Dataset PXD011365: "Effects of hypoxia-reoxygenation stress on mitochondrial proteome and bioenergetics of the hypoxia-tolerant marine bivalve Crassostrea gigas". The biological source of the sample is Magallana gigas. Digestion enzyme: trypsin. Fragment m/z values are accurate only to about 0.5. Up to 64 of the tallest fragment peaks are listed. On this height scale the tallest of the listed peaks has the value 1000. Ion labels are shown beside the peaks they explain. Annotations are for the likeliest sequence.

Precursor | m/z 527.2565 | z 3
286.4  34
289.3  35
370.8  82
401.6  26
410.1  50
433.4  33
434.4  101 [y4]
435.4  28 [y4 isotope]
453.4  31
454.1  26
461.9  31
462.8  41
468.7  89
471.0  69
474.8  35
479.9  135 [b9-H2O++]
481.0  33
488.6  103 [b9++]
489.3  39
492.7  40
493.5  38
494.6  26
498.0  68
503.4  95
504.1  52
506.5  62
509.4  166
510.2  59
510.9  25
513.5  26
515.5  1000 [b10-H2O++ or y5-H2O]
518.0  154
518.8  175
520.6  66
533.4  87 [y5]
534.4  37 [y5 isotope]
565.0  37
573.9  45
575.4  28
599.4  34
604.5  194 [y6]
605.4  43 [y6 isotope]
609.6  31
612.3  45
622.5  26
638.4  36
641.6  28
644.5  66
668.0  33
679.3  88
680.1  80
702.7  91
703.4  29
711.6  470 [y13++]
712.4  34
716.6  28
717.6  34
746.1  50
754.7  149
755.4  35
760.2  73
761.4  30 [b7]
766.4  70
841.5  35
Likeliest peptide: ASSDREDSQAVSLSK (confidence 99%)
PTMs: none | Theoretical neutral mass: 1578.7485 Da | Error: -0.6 ppm | Explained intensity: 43% | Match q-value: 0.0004